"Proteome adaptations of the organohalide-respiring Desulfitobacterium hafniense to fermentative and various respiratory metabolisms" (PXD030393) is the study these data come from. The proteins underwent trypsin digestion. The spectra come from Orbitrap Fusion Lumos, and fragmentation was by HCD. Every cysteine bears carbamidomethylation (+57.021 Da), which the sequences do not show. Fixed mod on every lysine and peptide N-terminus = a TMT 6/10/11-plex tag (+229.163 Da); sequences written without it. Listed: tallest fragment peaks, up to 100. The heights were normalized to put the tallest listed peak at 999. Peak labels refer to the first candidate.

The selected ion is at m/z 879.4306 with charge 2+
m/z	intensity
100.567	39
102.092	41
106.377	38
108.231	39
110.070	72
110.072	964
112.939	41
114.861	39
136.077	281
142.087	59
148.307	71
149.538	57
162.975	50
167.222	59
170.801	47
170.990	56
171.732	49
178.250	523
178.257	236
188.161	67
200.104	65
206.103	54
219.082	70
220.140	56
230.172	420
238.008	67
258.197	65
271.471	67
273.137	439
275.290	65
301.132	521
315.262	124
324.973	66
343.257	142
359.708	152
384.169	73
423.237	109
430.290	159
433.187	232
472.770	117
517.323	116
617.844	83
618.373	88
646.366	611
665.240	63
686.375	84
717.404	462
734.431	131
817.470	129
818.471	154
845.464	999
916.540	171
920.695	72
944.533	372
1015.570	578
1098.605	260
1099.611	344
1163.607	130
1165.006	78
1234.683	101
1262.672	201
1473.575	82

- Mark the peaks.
  433.187 → y3
343.257 → b1
430.290 → b2
517.323 → b3
646.366 → b4
717.404 → b5
845.464 → b6
944.533 → b7
1015.570 → b8
1098.605 → b9-CH4SO
315.262 → a1
618.373 → a4
817.470 → a6
916.540 → a7
200.104 → int AQ
219.082 → int AM[Oxidation]
273.137 → int YH-CO
301.132 → int YH
110.072 → immonium H
136.077 → immonium Y
230.172 → tag ion
1099.611 → b9-CH4SO isotope

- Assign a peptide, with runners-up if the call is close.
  {"LSSEAQVAM[Oxidation]YHYN": 0.99}

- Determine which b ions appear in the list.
  b1, b2, b3, b4, b5, b6, b7 and b8.

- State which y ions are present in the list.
  y3.